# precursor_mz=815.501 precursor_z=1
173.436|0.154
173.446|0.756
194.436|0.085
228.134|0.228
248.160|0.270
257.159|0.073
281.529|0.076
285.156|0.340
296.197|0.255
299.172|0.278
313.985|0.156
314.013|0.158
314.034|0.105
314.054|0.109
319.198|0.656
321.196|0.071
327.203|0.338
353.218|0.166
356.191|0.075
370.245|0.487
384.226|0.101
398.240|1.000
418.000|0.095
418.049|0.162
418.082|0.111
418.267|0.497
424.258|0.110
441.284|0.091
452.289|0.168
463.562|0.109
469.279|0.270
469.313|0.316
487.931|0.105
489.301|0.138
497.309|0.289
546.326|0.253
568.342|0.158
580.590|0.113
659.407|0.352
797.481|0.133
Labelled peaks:
228.134,GAV internal
248.160,y2
299.172,GAVA internal
319.198,y3
327.203,b4
370.245,a5
398.240,b5
418.267,y4
469.313,a6
489.301,y5
497.309,b6
546.326,y6
568.342,b7
659.407,y7
797.481,p-H2O
Proposed peptide: GVLGAVATK
Confidence: 99%
Chemical formula: C36H66N10O11
Calculated mass: 814.4913 Da
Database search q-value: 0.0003
Organism: Homo sapiens
Precursor neutral mass: 814.494 Da
Residues the ladder does not order: G1-V2, T8-K9

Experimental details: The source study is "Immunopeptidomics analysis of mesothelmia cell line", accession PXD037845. The sample analysed here came from Homo sapiens. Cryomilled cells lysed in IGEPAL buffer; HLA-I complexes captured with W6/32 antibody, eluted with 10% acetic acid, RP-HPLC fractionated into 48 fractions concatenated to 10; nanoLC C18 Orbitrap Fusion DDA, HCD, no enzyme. Protease digestion: not performed. The spectra were recorded on Orbitrap Fusion.